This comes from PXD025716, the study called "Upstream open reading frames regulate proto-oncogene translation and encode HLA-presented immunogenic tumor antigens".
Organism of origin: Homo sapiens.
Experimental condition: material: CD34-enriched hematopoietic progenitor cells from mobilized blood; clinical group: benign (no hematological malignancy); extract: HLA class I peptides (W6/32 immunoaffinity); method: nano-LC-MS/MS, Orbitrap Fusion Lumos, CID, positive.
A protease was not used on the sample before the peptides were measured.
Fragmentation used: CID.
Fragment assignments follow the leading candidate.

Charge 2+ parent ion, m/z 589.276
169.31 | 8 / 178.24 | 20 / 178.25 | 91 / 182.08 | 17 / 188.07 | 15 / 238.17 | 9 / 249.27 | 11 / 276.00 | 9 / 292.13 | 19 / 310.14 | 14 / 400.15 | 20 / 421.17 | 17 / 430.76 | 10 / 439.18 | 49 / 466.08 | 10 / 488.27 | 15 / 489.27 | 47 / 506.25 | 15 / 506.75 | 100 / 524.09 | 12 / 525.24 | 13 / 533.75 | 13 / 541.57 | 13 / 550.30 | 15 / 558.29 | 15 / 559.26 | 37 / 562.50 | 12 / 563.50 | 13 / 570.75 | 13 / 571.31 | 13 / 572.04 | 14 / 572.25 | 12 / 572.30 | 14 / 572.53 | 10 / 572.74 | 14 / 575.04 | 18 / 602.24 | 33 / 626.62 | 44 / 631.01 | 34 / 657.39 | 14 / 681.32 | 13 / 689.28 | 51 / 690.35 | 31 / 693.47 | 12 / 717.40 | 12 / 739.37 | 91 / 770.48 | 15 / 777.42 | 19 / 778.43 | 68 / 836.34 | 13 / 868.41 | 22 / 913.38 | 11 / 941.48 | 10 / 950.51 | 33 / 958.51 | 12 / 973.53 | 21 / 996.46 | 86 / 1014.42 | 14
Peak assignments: 182.08 y1, 292.13 y2-H2O, 310.14 y2, 421.17 y3-H2O, 439.18 y3, 489.27 b4, 558.29 b5-H2O, 602.24 y4, 689.28 y5, 739.37 b6, 836.34 y6, 868.41 b7, 996.46 b8
Match: LLDFSYEQY (prob. 0.99)
Taxon: Homo sapiens | Residues whose order the peaks leave open: L1-D3